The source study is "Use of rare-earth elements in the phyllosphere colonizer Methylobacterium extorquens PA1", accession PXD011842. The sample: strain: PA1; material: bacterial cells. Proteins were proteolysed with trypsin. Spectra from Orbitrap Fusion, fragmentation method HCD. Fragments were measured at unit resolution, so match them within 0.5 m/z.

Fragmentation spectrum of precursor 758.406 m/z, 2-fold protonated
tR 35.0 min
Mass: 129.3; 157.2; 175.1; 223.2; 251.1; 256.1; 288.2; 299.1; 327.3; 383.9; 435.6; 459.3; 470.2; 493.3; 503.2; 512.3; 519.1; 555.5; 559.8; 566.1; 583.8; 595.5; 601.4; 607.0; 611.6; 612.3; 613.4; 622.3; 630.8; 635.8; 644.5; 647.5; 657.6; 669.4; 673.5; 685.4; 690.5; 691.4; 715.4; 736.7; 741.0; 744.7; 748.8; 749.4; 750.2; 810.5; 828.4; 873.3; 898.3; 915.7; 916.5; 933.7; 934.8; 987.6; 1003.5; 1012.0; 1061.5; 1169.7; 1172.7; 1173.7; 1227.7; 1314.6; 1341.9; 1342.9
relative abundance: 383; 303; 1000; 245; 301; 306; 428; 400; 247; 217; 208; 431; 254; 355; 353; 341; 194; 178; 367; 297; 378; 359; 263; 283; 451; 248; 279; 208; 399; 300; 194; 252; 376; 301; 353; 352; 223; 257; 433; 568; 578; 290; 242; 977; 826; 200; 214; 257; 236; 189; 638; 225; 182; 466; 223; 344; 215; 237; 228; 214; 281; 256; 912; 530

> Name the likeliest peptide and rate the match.
AIAAGQAPFVSRGDR (99%)

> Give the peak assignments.
157.2 a2, 175.1 y1, 256.1 b3, 327.3 b4, 503.2 y4 or y9²⁺, 512.3 b6, 595.5 y11²⁺, 630.8 y12²⁺, 749.4 parent-H2O²⁺, 810.5 b9-NH3, 933.7 y8, 1169.7 b12, 1172.7 y11-NH3, 1173.7 y11-NH3 isotope, 1314.6 y13-NH3, 1341.9 b14, 1342.9 b14 isotope

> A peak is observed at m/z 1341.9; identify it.
The annotation at m/z 1341.9 is b14, which stands for the first 14 residues (AIAAGQAPFVSRGD), charge 1+.

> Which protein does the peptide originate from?
Molybdate or tungstate transport (modB, A0A2N9AQE1), residues 132 to 146; it is shared, with other genes numbering 2.

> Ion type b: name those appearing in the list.
b3, b4, b6, b12 and b14.